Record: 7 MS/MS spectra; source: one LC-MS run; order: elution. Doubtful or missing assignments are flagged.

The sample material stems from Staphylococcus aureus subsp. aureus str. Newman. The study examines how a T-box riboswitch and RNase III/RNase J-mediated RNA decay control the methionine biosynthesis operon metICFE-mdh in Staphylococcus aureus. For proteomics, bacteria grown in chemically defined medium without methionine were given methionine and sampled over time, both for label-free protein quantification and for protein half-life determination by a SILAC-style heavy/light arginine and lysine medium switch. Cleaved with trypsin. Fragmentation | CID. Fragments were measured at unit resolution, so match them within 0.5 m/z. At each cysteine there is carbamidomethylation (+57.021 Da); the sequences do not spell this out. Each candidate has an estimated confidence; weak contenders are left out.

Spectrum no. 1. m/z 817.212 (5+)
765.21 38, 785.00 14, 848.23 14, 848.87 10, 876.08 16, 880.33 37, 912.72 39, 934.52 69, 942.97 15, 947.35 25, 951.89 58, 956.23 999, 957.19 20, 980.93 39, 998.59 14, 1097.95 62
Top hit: YVSSEQVSEEEINHEREVLKQQALNEGKPENIVEK
Conf.: toss-up, 60%
Not ruled out: nothing close
Fragment ions: y8 (956.23), b8 (880.33), y8 M+1 (957.19)

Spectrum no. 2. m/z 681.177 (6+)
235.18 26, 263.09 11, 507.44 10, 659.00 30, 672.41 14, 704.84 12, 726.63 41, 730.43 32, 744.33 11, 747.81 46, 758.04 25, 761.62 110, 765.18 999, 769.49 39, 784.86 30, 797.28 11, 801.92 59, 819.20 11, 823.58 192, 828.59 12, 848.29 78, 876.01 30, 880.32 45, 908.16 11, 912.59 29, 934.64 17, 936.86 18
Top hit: YVSSEQVSEEEINHEREVLKQQALNEGKPENIVEK
Conf.: toss-up, 60%
Not ruled out: nothing close
Fragment ions: y14++ (784.86), b8 (880.32), a2 (235.18), a7 (765.18)

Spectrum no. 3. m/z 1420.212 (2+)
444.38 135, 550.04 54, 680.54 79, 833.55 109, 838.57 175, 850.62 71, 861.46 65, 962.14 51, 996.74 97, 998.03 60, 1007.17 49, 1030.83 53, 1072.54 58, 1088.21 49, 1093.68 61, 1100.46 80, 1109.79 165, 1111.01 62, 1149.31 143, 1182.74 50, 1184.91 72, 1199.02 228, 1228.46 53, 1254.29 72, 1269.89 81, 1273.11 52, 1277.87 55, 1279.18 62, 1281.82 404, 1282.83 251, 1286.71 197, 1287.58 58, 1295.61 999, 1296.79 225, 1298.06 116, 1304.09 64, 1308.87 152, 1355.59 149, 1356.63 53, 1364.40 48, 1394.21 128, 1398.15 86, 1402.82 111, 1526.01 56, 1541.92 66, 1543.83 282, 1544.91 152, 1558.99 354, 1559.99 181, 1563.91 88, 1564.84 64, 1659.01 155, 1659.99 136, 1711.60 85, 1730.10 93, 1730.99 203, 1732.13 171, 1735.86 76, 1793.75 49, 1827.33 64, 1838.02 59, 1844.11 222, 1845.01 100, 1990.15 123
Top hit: LHPLVTTAYNADFDGDQMAVHVPLSK
Conf.: near certain, 99%
Not ruled out: nothing close
Modifications: none; Monoisotopic mass: 2838.4011 Da; Bond coverage: 12 of 25; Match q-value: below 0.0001
Fragment ions: y4 (444.38), y6 (680.54), y8 (850.62), y10 (1109.79), y12 (1281.82), y14 (1543.83), y15 (1659.01), y16 (1730.10), y17 (1844.11), y24++ (1295.61), b8 (833.55), b9 (996.74), b14 (1558.99), b16 (1730.99), b18 (1990.15), b21++ (1149.31), b22++ (1199.02), y14-H2O (1526.01), y19-H2O++ (1030.83), b10-NH3 (1093.68), b14-NH3 (1541.92), y12 M+1 (1282.83), y14 M+1 (1544.91), b14 M+1 (1559.99), y15 M+1 (1659.99), b16 M+1 (1732.13), y17 M+1 (1845.01)

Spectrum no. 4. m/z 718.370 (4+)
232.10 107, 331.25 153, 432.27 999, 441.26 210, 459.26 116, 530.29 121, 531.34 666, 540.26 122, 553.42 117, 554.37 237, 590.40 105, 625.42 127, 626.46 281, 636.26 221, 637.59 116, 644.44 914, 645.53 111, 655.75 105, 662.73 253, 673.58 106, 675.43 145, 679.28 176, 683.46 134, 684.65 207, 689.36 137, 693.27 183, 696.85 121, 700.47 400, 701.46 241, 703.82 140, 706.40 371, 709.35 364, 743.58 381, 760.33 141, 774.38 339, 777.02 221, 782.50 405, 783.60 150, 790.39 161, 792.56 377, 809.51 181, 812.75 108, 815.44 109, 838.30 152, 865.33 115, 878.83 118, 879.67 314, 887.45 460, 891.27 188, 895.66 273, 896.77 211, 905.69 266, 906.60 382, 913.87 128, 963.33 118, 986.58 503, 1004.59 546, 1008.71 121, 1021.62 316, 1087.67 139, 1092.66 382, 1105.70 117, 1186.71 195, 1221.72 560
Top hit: SLEEGQAVEFEVVEGDRGPQAANVVKL
Conf.: toss-up, 60%
Not ruled out: nothing close
Fragment ions: y13++ (662.73), y15++ (777.02), y17++ (891.27), b4 (459.26), b6 (644.44), b13++ (709.35), y5-H2O (554.37), y6-H2O (625.42), b13-H2O++ (700.47), b4-H2O or y4-NH3 (441.26), y6-NH3 or b6-H2O (626.46), b6 M+1 (645.53)

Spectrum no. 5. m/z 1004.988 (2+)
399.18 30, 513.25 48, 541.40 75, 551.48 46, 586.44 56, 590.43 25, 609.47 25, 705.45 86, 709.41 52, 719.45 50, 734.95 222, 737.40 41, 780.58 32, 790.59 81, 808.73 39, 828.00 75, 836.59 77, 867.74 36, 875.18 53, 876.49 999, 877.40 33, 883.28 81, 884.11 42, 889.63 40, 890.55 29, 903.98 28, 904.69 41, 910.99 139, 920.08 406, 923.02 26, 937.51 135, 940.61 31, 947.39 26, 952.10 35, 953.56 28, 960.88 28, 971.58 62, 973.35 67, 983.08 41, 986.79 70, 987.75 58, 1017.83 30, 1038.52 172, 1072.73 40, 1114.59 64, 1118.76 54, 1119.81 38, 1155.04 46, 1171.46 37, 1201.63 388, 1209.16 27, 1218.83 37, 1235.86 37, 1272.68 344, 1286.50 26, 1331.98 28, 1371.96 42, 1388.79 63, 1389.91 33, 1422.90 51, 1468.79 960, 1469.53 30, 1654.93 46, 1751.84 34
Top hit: GLSPWPVAYTTMDDTNLK
Conf.: near certain, 99%
Not ruled out: nothing close
Modifications: none; Monoisotopic mass: 2007.9612 Da; Bond coverage: 11 of 17; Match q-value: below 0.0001
Fragment ions: y5 (590.43), y6 (705.45), y7 (836.59), y8 (937.51), y9 (1038.52), y10 (1201.63), y11 (1272.68), y13 (1468.79), y13++ (734.95), y14 (1654.93), y14++ (828.00), y15 (1751.84), y15++ (876.49), y16++ (920.08), b5 (541.40), b7 (737.40), b9 (971.58), b10 (1072.73), y16-H2O++ (910.99), b7-H2O (719.45), b8-H2O (790.59), b9-H2O (953.56), a7 (709.41), a8 (780.58)

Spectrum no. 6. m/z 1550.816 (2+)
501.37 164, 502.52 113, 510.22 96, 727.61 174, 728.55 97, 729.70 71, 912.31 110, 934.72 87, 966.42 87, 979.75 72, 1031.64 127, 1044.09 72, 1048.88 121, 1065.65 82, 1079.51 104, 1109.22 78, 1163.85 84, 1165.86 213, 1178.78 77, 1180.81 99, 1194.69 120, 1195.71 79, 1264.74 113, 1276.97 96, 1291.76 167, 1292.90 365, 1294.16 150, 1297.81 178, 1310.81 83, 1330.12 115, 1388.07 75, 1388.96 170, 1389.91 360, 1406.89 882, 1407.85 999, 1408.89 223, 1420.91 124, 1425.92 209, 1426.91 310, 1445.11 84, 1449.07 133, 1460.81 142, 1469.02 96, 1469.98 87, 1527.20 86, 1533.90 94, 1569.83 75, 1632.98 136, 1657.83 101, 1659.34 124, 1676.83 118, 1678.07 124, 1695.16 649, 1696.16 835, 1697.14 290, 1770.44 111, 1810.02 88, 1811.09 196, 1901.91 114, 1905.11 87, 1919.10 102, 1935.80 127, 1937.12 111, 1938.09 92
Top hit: NVLGLEGAHSAELDPATPYPIIDLLPEQK
Conf.: very likely, 90%
Not ruled out: nothing close
Modifications: none; Monoisotopic mass: 3099.6128 Da; Bond coverage: 8 of 28; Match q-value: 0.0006
Fragment ions: y4 (501.37), y6 (727.61), y10 (1165.86), y12 (1425.92), y15 (1695.16), y16 (1810.02), y26++ (1388.07), b12 (1178.78), b13 (1291.76), b14 (1406.89), y11-H2O (1310.81), y12-H2O (1407.85), b11-H2O (1031.64), b19-NH3 (1919.10), y6 M+1 (728.55), y15 M+1 (1696.16)

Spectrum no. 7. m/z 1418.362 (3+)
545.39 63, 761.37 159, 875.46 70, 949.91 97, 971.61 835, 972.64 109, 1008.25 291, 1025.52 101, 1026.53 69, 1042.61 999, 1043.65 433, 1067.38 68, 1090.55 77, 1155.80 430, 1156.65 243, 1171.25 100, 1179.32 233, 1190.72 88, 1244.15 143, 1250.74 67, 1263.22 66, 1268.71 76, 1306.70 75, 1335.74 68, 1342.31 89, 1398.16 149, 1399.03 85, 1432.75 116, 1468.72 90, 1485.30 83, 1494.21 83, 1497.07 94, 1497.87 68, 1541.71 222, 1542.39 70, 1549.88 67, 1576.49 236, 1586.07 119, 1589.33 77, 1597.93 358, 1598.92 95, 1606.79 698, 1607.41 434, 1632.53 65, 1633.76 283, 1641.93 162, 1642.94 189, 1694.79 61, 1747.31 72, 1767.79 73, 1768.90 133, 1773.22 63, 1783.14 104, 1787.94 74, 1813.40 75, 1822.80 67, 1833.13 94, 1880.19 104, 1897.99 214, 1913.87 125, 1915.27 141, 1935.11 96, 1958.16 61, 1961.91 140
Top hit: TTDVTGVVHLPEGTEMVMPGDNVEM(+15.99)TVELIAPIAIEDGTR
Conf.: toss-up, 45%
Not ruled out: TTDVTGVVHLPEGTEMVM(+15.99)PGDNVEMTVELIAPIAIEDGTR [long shot, 35%]; TTDVTGVVHLPEGTEM(+15.99)VMPGDNVEMTVELIAPIAIEDGTR [long shot, 10%]
The peaks do not settle the modification site.
Fragment ions, taking the likeliest candidate: y7 (761.37), y9 (971.61), y10 (1042.61), y11 (1155.80), y12 (1268.71), y14 (1497.07), y15 (1597.93), y23++ (1244.15), b13 (1306.70), b18 (1897.99), b23++ (1190.72), b29++ (1549.88), b31++ (1641.93), y10-NH3 (1025.52), y12-H2O (1250.74), y9 M+1 (972.64), y10 M+1 (1043.65), y11 M+1 (1156.65), y14 M+1 (1497.87), y15 M+1 (1598.92)